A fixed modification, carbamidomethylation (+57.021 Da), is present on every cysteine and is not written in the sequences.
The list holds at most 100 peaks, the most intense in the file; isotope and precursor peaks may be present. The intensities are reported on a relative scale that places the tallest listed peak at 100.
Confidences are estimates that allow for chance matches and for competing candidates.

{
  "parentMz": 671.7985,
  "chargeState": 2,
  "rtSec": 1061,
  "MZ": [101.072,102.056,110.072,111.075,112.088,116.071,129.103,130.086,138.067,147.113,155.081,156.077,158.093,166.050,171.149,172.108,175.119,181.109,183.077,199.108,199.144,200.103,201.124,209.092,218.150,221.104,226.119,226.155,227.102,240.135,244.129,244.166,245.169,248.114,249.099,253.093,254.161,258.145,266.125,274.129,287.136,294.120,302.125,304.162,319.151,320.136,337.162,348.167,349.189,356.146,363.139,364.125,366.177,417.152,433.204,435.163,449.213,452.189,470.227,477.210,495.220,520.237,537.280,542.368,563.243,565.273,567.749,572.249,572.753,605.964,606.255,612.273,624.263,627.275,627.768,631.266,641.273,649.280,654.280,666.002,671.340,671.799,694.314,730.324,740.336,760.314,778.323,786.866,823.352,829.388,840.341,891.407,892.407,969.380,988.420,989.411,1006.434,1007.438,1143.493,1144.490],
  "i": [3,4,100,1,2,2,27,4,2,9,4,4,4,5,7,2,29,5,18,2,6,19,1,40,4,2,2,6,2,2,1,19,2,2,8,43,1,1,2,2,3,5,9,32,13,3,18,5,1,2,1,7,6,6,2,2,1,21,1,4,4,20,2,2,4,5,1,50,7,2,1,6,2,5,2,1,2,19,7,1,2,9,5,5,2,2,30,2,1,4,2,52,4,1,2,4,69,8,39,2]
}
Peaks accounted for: 175.119 (y1 +R), 304.162 (y2 +E), 433.204 (y3 +E), 520.237 (y4 +S), 649.280 (y5 +E), 778.323 (y6 +E), 891.407 (y7 +L), 1006.434 (y8 +D), 1143.493 (y9 +H), 572.249 (y9^2), 200.103 (b2 +AQ), 337.162 (b3 +H), 452.189 (b4 +D), 565.273 (b5 +L), 694.314 (b6 +E), 823.352 (b7 +E), 158.093 (y1-NH3), 287.136 (y2-NH3), 631.266 (y5-H2O), 760.314 (y6-H2O), 988.420 (y8-H2O), 989.411 (y8-NH3), 563.243 (y9-H2O^2), 627.275 (y10-H2O^2), 627.768 (y10-NH3^2), 183.077 (b2-NH3), 319.151 (b3-H2O), 320.136 (b3-NH3), 435.163 (b4-NH3), 172.108 (a2), 537.280 (a5), 671.799 (prec^2), 253.093 (internal-HD), 266.125 (internal-QH), 366.177 (internal-HDL), 495.220 (internal-HDLE), 101.072 (Q immonium), 102.056 (E immonium), 110.072 (H immonium), 112.088 (R-NH3 immonium), 111.075 (H immonium+i), 572.753 (y9^2+i), 892.407 (y7+i), 1007.438 (y8+i), 1144.490 (y9+i)
Proposed peptide: AQHDLEESEER, 0.99
Modifications: none | Molecular formula: C53H83N17O24 | Mass error: +2.1 ppm | Explained intensity: 72% | Bond coverage: 9 of 10 | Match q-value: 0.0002 | Neutral mass: 1341.582 Da | Stretches of unproven order: A1-Q2

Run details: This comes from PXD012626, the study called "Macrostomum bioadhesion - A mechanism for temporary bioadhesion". Sample species: Macrostomum lignano. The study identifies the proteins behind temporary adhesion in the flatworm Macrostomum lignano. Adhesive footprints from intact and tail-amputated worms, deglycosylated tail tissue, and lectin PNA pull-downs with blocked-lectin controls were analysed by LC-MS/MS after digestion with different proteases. Sample conditions: strain: DV1; material: tail tissue; extract: deglycosylated. Digestion: trypsin. Peptides were fragmented with HCD and the spectra were recorded on Q Exactive.